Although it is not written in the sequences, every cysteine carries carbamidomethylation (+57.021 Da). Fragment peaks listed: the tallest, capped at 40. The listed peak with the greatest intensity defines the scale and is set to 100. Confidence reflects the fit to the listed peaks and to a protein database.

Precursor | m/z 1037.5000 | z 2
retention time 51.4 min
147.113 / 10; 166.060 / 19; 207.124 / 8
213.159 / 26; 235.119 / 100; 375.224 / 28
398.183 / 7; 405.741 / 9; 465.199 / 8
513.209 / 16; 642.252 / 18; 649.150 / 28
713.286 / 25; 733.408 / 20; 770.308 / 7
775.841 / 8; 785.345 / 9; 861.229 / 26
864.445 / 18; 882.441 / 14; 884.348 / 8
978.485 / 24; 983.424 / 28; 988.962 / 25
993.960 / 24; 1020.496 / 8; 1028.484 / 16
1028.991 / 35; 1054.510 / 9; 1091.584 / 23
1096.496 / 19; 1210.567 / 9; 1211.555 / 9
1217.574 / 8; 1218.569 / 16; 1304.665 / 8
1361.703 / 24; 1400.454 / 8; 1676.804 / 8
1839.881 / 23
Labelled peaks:
* 147.113 = y1 +K
* 375.224 = y3 +VE
* 733.408 = y7
* 864.445 = y8 +M
* 978.485 = y9 +N
* 1091.584 = y10 +L
* 1304.665 = y12 +NV
* 1361.703 = y13 +G
* 1676.804 = y16 +DEA
* 1839.881 = y17 +Y
* 988.962 = y18 2+ +H
* 235.119 = b2 +PH
* 398.183 = b3 +Y
* 513.209 = b4 +D
* 642.252 = b5 +E
* 713.286 = b6 +A
* 770.308 = b7 +G
* 884.348 = b8 +N
* 983.424 = b9 +V
* 1096.496 = b10 +L
* 1210.567 = b11 +N
* 785.345 = b15-NH3 2+
* 207.124 = a2
* 1028.484 = prec-H2O 2+
* 1028.991 = prec-NH3 2+
* 213.159 = VL internal
ID: PHYDEAGNVLNMGTSIVEK
Match confidence: 99%
Could also be: nothing close
PTMs: none; Calculated mass: 2072.9837 Da; Precursor mass error: +0.8 ppm; Source protein: Beta,beta-carotene 15,15'-dioxygenase (BCO1, Q9HAY6); Location: 173-191; Neutral mass: 2072.985 Da; Order not fixed by the main ion series: G13-I16, V17-E18

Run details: Organism(s): Homo sapiens. The fragmentation method was HCD.